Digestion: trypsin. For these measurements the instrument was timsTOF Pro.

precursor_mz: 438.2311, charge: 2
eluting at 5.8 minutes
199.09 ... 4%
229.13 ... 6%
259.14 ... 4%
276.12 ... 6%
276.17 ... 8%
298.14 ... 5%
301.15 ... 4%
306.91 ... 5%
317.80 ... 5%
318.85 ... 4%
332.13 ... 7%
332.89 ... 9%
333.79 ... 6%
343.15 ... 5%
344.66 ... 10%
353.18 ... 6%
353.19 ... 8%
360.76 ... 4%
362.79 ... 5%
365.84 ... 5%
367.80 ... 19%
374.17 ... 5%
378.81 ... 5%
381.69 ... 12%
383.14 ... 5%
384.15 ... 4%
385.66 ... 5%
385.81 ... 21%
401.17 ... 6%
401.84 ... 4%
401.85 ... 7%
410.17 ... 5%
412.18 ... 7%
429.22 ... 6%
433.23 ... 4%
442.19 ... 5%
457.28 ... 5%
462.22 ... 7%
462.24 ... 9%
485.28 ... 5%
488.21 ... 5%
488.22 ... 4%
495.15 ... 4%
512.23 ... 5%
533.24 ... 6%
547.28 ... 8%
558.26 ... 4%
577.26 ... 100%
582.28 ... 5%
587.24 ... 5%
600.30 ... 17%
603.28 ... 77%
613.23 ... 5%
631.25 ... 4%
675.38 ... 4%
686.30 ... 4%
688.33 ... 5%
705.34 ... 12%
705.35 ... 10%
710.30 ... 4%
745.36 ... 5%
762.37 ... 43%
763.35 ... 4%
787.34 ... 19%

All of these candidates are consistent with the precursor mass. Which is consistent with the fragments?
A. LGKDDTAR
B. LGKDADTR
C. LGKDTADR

Candidate B, LGKDADTR. b and y ions matched to peaks: 6 for A, 9 for B and 6 for C.

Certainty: 99%
Ions assigned: 276.17 y2, 462.24 y4, 577.26 y5, 705.35 y6, 353.18 y6(2+), 762.37 y7, 381.69 y7(2+), 485.28 b5, 600.30 b6, 259.14 y2-NH3, 374.17 y3-NH3, 688.33 y6-NH3, 344.66 y6-NH3(2+), 582.28 b6-H2O, 457.28 a5, 429.22 prec-H2O(2+)